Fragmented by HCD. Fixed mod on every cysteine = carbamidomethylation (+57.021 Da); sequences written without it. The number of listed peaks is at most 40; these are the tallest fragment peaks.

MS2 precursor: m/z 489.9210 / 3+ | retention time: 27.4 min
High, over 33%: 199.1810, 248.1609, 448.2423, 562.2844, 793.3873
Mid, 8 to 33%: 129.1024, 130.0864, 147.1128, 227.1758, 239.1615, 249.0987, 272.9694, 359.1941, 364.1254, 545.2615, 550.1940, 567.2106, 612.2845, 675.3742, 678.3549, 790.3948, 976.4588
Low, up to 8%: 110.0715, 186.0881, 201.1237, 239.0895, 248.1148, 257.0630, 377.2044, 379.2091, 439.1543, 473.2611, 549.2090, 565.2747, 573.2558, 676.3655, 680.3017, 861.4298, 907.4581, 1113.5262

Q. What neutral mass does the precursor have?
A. Subtract 1.00728 from the m/z and multiply the result by 3: 1466.741 Da.

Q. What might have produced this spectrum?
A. LLQHDADINAQ(+0.98)TK
How sure: near certain

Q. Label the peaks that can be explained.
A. a2 (199.1810), y5 (562.2844), b7 (793.3873), y2 (248.1609), y4 (448.2423), b2 (227.1758), y6 (675.3742), y9 (976.4588), y7 (790.3948), y1-H2O (129.1024), y3-H2O (359.1941), y1 (147.1128), y11-H2O++ (612.2845), y5-NH3 (545.2615), y1-NH3 (130.0864), b6 (678.3549), internal LQH (379.2091), y3 (377.2044), y8 (861.4298), internal NA (186.0881), immonium H (110.0715), y10 (1113.5262)

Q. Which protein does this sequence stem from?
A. Ankyrin repeat domain-containing protein 49 (ANKRD49, Q8WVL7), residues 160 to 172.

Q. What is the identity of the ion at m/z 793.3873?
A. What appears at m/z 793.3873 is b7, namely the first 7 residues (LLQHDAD), charge 1+.

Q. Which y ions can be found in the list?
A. y1, y2, y3, y4, y5, y6, y7, y8, y9 and y10.

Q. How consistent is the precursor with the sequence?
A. A theoretical m/z of 489.9195 puts the error at +3.2 ppm.